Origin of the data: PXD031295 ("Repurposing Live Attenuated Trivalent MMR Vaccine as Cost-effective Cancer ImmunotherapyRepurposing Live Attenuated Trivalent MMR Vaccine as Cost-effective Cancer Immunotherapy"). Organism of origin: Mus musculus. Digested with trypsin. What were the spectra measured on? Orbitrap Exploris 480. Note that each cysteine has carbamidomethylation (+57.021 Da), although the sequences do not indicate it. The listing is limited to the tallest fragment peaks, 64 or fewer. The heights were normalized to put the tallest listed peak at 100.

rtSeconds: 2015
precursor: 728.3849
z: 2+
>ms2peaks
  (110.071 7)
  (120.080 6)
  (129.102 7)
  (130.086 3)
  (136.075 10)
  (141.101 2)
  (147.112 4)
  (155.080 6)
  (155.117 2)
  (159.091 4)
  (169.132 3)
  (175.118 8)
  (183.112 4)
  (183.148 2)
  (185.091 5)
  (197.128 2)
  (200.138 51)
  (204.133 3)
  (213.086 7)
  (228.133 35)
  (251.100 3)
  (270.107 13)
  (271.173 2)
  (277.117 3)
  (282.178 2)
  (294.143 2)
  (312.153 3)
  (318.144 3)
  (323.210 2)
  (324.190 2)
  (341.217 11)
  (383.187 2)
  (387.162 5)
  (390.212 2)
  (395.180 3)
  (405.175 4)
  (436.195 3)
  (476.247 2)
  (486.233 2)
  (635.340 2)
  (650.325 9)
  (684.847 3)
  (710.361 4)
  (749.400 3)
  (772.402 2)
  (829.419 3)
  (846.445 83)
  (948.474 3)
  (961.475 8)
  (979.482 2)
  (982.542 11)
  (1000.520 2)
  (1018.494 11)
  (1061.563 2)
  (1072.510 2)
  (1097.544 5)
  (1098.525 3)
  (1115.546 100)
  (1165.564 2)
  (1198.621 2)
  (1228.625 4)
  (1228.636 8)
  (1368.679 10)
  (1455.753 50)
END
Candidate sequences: {"NILPGDPVTLTCR": "confident, 99%"}
Chemical formula: C62H106N18O20S; Error: +0.1 ppm; Explained intensity: 73%; Bond coverage: 9 of 12; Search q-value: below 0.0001; Taxon: Mus musculus; Observed mass: 1454.755 Da; Residues whose order the peaks leave open: N1-I2, T9-L10, T11-C12
Fragment ions: 155.080 -> internal-PG | 169.132 -> internal-PV-CO | 175.118 -> y1 | 197.128 -> internal-PV | 200.138 -> a2 | 228.133 -> b2 | 270.107 -> internal-PGD | 323.210 -> b3-H2O | 324.190 -> b3-NH3 | 341.217 -> b3 | 436.195 -> y3 | 650.325 -> y5 | 749.400 -> y6 | 829.419 -> y7-NH3 | 846.445 -> y7 | 961.475 -> y8 | 1018.494 -> y9 | 1097.544 -> y10-H2O | 1098.525 -> y10-NH3 | 1115.546 -> y10 | 1228.636 -> y11 | 1455.753 -> precursor
Likely interfering peptide: DPVPGYSVPAAEHSTITAWGK/3 at m/z 728.36, with 147.112 -> y1 | 204.133 -> y2 | 213.086 -> b2 | 312.153 -> b3 | 390.212 -> y3 | 1000.520 -> y9 | 1368.679 -> y13